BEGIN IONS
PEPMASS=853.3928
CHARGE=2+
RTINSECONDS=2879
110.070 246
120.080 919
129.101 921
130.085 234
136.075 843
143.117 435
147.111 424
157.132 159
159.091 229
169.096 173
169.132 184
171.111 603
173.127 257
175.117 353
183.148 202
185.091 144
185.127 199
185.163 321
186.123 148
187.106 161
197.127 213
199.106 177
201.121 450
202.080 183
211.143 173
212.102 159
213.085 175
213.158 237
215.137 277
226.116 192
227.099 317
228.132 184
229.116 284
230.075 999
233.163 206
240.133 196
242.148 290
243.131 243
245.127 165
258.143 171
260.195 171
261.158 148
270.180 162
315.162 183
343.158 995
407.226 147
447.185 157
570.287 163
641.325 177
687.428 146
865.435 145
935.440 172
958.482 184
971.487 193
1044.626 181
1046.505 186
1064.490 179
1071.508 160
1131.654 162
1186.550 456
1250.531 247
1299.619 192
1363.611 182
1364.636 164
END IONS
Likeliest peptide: NDLLDAEYMAYM(ox)LK
Conf.: 0.99
Close rivals: n/a
Mods: oxidation on M12
Intensity explained: 36%
Cleavages seen: 9 of 13
Precursor neutral mass: 1704.771 Da
Peptide ends: one end was not made by the enzyme
Annotation:
129.101 y1-H2O
130.085 y1-NH3
136.075 immonium Y
147.111 y1
202.080 a2
230.075 b2
260.195 y2
315.162 a3
343.158 b3
407.226 y3
570.287 y4
641.325 y5
935.440 y7
1071.508 y9-CH4SO
1250.531 y10
1299.619 y11-CH4SO
1363.611 y11

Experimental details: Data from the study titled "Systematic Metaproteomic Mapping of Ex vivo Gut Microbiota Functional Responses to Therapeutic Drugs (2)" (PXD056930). The sample: organism: human gut metagenome; material: feces (ex vivo cultured gut microbiota). Digest: trypsin. The peptide ions were fragmented by HCD; the mass spectrometer was Orbitrap Exploris 480.